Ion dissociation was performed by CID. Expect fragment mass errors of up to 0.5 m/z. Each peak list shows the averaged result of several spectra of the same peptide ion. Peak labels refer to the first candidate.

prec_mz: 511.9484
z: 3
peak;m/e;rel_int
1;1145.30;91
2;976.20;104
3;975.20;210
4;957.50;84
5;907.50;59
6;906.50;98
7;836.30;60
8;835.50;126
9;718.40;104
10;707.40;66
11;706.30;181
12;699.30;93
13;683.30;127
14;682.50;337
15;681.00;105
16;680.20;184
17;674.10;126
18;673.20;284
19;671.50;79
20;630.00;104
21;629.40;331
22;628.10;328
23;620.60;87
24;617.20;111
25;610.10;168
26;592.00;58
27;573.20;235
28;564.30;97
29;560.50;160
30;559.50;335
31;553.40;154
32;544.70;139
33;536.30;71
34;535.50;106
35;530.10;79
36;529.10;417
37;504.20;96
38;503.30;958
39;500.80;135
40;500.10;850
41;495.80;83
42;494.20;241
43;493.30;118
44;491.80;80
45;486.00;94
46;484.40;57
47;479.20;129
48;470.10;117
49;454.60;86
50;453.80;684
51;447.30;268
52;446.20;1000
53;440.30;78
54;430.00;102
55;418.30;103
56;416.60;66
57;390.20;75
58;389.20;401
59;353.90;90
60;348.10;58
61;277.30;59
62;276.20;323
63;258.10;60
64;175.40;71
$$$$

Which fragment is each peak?
m/z 276.20: y2 +TR
m/z 389.20: y3 +L
m/z 446.20: y4 +G
m/z 559.50: y5 +L
m/z 706.30: y6 +M[Oxidation]
m/z 353.90: y6++
m/z 835.50: y7 +E
m/z 418.30: y7++
m/z 906.50: y8 +A
m/z 453.80: y8++
m/z 503.30: y9++ +V
m/z 682.50: y13++
m/z 430.00: b5
m/z 529.10: b6 +V
m/z 628.10: b7 +V
m/z 699.30: b8 +A
m/z 544.70: b11++ +EM[Oxidation]L
m/z 573.20: b12++ +G
m/z 680.20: b14++ +LT
m/z 494.20: y9-H2O++
m/z 479.20: b10-H2O++
m/z 564.30: b12-H2O++
m/z 671.50: b14-H2O++
m/z 630.00: b13++ or y12-H2O++
m/z 390.20: y3 M+1
m/z 447.30: y4 M+1
m/z 530.10: b6 M+1
m/z 560.50: y5 M+1
m/z 707.40: y6 M+1
m/z 907.50: y8 M+1

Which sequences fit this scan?
VASTAVVAEM[Oxidation]LGLTR
Match probability: 0.99
Alternatives: nothing close